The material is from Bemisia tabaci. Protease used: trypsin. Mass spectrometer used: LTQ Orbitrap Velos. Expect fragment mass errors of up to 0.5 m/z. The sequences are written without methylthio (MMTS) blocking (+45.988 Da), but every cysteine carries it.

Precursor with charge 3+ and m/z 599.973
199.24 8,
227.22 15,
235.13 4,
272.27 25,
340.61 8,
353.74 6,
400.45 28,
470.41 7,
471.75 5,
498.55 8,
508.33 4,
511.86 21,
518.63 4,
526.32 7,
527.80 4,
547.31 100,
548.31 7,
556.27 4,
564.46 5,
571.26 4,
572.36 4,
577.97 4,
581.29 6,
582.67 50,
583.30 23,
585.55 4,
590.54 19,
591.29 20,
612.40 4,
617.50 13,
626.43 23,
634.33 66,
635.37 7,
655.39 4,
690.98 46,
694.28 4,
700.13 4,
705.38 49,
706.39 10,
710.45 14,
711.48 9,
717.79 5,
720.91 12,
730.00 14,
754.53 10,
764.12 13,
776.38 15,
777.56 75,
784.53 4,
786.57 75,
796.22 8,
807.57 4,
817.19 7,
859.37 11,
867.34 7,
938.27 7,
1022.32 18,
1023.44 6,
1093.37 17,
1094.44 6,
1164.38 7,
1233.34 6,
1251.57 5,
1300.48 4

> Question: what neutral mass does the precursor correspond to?
With 1.00728 as the proton mass, (m/z − 1.00728) × 3 = 1796.897 Da.

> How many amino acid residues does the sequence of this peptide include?
Residue count: 16.

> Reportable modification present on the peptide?
No, there is none to report.

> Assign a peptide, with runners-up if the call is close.
LILADALCYAASFQPR
P(correct): 99%

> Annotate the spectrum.
mz,ion
199.24,a2
227.22,b2
272.27,y2
470.41,y8++
508.33,b5-H2O
511.86,b9++
526.32,b5
547.31,y4
548.31,y4 M+1
582.67,b11++
617.50,b12-H2O++
626.43,b12++
634.33,y5
635.37,y5 M+1
690.98,b13-H2O++
694.28,y12++
705.38,y6
706.39,y6 M+1
710.45,b7
720.91,y13-H2O++
730.00,y13++
764.12,b14++
776.38,y7
777.56,y14-H2O++
786.57,y14++
859.37,b8
1251.57,b12